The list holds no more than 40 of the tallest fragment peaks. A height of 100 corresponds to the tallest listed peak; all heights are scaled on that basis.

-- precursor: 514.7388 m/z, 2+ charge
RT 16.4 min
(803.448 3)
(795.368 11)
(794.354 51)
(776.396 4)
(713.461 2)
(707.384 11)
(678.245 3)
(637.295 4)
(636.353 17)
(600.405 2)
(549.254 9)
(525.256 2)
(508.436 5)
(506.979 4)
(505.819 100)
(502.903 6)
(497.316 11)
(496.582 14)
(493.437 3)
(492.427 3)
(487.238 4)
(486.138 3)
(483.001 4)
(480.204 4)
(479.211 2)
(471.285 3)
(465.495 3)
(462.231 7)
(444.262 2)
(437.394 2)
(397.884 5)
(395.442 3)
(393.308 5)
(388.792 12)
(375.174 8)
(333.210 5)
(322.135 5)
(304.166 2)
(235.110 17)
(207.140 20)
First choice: SFSASSEGTR (80%)
Annotation: b(2) (235.110); b(3) (322.135); y(4) (462.231); b(5) (480.204); y(5) (549.254); y(8) (794.354); y(8) iso1 (795.368)

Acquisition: Experimental condition: run type: standard; material: synthetic tryptic peptide pool. The mass spectrometer used was Orbitrap Fusion ETD, with CID as the fragmentation method. The sample consists of synthetic peptides.